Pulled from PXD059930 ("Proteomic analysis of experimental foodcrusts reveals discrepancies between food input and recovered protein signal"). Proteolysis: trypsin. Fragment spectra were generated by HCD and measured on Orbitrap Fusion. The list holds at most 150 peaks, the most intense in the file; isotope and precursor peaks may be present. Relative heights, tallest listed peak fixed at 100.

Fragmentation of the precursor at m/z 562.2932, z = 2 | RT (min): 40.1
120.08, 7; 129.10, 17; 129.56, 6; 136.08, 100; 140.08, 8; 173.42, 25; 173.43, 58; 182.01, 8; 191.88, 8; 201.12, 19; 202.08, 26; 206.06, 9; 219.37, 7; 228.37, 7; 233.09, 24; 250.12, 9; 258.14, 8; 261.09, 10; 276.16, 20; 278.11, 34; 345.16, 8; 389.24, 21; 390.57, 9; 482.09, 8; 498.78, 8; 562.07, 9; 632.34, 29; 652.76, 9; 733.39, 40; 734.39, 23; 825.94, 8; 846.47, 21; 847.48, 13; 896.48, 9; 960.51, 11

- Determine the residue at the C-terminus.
  K, lysine.

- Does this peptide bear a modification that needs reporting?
  No reportable modification.

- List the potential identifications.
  {"YNITGWLEK": 0.99}

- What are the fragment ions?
  Imm-Y at 136.08; y6 at 733.39; b2 at 278.11; y5 at 632.34; y6 iso1 at 734.39; y3 at 389.24; y7 at 846.47; y2 at 276.16; y1-H2O at 129.10; y7 iso1 at 847.48; y8 at 960.51; b2-NH3 at 261.09; a2 at 250.12; internal-TGW at 345.16; y2-H2O at 258.14

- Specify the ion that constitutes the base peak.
  The signal at m/z 136.08 is annotated Imm-Y: the immonium ion of tyrosine.

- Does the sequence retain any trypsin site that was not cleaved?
  No missed sites.